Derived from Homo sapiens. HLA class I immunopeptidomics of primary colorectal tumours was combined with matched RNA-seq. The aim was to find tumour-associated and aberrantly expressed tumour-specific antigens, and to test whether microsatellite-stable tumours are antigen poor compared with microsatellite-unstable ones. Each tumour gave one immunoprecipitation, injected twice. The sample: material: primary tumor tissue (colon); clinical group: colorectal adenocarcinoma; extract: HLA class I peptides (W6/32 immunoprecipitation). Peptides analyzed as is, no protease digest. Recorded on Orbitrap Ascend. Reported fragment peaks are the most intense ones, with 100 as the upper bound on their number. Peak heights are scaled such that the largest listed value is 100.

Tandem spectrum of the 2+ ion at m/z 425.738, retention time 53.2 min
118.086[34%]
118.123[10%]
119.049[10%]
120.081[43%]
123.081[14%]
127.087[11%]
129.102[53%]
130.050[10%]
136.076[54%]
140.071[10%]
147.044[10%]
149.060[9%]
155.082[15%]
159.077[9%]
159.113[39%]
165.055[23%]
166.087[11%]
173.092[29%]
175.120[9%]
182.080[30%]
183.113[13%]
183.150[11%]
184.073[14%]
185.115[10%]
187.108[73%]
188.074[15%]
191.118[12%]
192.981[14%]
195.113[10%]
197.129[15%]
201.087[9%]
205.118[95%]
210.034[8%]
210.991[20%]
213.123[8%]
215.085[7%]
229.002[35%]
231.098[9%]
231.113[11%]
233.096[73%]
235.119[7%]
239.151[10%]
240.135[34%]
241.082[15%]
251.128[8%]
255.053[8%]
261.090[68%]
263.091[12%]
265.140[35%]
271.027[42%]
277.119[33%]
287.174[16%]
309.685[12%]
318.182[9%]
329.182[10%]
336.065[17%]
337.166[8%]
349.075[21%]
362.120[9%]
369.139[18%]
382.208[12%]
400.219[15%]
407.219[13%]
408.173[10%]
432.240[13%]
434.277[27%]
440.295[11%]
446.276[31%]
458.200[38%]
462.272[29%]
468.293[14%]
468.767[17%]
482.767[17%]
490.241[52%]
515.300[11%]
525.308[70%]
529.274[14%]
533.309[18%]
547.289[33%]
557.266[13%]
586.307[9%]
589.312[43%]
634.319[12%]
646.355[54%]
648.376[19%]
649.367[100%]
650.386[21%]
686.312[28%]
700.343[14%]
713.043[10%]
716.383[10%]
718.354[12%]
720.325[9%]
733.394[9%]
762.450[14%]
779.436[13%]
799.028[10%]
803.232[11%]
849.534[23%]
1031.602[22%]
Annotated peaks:
m/z 118.086: y1
m/z 205.118: y2
m/z 650.386: y6
m/z 779.436: y7
m/z 201.087: b2
m/z 329.182: b3
m/z 400.219: b4
m/z 547.289: b5
m/z 646.355: b6
m/z 733.394: b7
m/z 187.108: y2-H2O
m/z 382.208: b4-H2O
m/z 529.274: b5-H2O
m/z 265.140: b5-H2O 2+
m/z 173.092: a2
m/z 318.182: int(AFV)
m/z 446.276: int(KAFV)
m/z 120.081: F immonium
Candidate: AEKAFVSV, firm
Elemental formula: C39H63N9O12
Calculated monoisotopic mass: 849.4596 Da
Share of listed intensity explained: 25%
Organism: Homo sapiens
Measured neutral mass: 849.461 Da
Residues whose order the peaks leave open: none
Further peaks fit a co-eluting peptide: GERDVEVERW (3+, m/z 425.54): b4 458.200, y3 490.241, b5 557.266, y4 589.312, b6 686.312, y5 718.354